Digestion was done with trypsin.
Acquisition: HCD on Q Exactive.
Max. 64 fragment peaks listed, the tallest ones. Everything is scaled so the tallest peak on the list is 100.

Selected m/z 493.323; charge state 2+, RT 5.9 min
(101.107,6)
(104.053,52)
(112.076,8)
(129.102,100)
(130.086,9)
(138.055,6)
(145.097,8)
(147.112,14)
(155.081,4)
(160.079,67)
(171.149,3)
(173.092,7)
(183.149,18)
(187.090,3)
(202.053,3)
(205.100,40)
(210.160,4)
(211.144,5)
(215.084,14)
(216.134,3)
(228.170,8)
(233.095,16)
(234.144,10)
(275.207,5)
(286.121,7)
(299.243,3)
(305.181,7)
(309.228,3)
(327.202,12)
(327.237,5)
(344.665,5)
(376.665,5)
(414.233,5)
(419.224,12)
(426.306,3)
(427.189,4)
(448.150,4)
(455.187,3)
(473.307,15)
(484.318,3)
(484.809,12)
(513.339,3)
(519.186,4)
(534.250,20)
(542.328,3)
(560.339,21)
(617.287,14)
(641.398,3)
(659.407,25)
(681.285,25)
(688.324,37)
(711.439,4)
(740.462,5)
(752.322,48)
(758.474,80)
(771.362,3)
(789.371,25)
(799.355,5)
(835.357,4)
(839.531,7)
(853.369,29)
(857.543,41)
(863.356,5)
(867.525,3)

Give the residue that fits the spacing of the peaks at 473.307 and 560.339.
A difference of 87.032 is observed; it matches serine (S), residue mass 87.032.

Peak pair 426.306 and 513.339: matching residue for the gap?
The separation is 87.033, consistent with serine (S) at residue mass 87.032.

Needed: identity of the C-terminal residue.
K, lysine.

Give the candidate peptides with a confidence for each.
KVVVSPTKK
Certainty: firm, 99%

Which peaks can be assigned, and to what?
101.107: a1+, 129.102: y1-H2O+, 130.086: y1-NH3+, 147.112: y1+, 210.160: b2-H2O+, 211.144: b2-NH3+, 228.170: b2+, 275.207: y2+, 299.243: a3+, 309.228: b3-H2O+, 327.202: int(PTK), 327.237: b3+, 414.233: int(SPTK), 426.306: b4+, 473.307: y4+, 484.318: prec-H2O++, 484.809: prec-NH3++, 513.339: b5+, 542.328: y5-H2O+, 560.339: y5+, 641.398: y6-H2O+, 659.407: y6+, 711.439: b7+, 740.462: y7-H2O+, 758.474: y7+, 839.531: b8+, 857.543: y8+
Further peaks fit a co-eluting peptide: MTAM[+15.9949]DNASK [z=2] - 233.095: b2+, 234.144: y2+, 305.181: y3+, 419.224: y4+, 534.250: y5+, 681.285: y6+, 752.322: y7+, 853.369: y8+